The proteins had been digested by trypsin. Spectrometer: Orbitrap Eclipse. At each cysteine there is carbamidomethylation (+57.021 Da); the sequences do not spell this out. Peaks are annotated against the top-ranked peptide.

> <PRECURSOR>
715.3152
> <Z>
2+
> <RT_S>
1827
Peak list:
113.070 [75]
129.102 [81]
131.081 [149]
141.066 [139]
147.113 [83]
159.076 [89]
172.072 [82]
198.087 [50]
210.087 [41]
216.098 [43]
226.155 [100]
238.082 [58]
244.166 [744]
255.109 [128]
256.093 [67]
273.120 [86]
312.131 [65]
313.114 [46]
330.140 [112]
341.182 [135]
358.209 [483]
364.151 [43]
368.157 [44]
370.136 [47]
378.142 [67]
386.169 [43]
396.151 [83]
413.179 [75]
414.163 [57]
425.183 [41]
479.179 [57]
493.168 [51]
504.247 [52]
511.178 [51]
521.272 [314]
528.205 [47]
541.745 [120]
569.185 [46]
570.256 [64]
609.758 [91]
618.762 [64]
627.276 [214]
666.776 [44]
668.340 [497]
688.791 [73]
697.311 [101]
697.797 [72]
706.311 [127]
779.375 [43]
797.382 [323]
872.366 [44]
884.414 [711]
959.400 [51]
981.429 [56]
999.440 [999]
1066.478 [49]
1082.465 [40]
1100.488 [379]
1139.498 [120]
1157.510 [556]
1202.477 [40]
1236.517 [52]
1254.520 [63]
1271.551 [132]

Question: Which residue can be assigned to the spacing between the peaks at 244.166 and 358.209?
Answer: The observed gap, 114.043, agrees with the residue mass of asparagine (N), 114.043.

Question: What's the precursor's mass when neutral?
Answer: (m/z − 1.00728) × 2 = 1428.616 Da.

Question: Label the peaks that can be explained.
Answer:
147.113  y1
244.166  y2
358.209  y3
521.272  y4
668.340  y5
797.382  y6
884.414  y7
999.440  y8
1100.488  y9
1157.510  y10
1271.551  y11
159.076  b2
273.120  b3
330.140  b4
129.102  y1-H2O
226.155  y2-H2O
341.182  y3-NH3
504.247  y4-NH3
779.375  y6-H2O
981.429  y8-H2O
541.745  y9-H2O 2+
1139.498  y10-H2O
570.256  y10-H2O 2+
1254.520  y11-NH3
627.276  y11-H2O 2+
141.066  b2-H2O
255.109  b3-H2O
256.093  b3-NH3
312.131  b4-H2O
313.114  b4-NH3
413.179  b5-H2O
414.163  b5-NH3
528.205  b6-H2O
131.081  a2
706.311  p-H2O 2+
172.072  NG internal
198.087  TN-H2O internal
216.098  TN internal
364.151  SEF internal
425.183  FYN internal
479.179  DSEF internal

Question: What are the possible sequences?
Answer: GTNGTDSEFYNPK
Certainty: 0.99

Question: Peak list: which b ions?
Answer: b2, b3 and b4.

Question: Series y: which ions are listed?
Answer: y1, y2, y3, y4, y5, y6, y7, y8, y9, y10 and y11.

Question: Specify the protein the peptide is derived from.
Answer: PsbP C-terminal domain-containing protein (KIW84_055748, A0A9D5AK63, Pisum sativum), residues 121 to 133.

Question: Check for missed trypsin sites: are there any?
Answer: Missed sites: 0.